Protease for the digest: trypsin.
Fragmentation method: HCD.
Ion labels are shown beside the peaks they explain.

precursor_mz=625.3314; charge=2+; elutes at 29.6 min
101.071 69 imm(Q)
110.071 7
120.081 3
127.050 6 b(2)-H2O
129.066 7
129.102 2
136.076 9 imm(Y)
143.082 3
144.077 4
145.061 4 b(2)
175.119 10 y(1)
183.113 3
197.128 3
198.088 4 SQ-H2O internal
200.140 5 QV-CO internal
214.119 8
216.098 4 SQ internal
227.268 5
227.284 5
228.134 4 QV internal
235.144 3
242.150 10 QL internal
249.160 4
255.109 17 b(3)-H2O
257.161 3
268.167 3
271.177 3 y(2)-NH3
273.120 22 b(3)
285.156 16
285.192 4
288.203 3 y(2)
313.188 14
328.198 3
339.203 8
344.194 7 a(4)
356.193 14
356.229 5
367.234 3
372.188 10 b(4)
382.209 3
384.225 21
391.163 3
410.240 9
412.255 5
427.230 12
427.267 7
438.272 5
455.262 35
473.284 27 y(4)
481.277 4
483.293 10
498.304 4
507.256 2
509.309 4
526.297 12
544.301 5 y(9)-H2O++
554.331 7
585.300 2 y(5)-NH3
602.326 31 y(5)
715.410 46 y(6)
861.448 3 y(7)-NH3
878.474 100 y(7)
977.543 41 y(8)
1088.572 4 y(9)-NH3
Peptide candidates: {"GSQVYIEGQLR": "99%"}
Mods: none
Formula: C54H88N16O18
Calculated monoisotopic mass: 1248.6463 Da
Error: +1.6 ppm
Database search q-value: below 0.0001
Order not shown by the fragments: G1-S2, G8-Q9